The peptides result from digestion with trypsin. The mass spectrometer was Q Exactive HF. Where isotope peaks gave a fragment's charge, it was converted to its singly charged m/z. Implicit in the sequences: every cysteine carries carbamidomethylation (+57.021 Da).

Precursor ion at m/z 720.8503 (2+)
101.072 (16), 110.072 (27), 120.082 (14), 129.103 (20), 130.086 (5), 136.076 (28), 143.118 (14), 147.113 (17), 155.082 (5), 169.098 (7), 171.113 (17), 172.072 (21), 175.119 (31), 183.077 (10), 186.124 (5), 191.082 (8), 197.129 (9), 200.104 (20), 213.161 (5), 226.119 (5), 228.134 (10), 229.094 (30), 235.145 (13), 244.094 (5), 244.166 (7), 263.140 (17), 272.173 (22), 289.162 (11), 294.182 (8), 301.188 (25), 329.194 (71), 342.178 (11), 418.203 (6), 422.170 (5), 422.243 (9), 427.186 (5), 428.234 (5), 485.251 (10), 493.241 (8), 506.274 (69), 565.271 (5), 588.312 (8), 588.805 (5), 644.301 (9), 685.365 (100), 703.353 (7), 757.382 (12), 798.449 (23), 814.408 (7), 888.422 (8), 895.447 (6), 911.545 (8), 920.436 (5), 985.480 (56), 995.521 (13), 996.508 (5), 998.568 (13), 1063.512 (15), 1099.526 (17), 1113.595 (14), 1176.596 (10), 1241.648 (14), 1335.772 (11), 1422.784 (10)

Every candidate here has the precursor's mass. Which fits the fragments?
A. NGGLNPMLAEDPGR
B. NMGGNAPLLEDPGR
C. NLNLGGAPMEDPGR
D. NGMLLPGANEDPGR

The answer is A. Looking at matched b and y ions, we get 11 for A, 2 for B, 5 for C and 3 for D.

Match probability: 0.99
What each peak is: 172.072: b2, 175.119: y1, 228.134: internal GGL, 229.094: b3, 329.194: y3, 342.178: b4, 493.241: y9^2, 644.301: y6, 757.382: y7, 888.422: y8, 985.480: y9, 1099.526: y10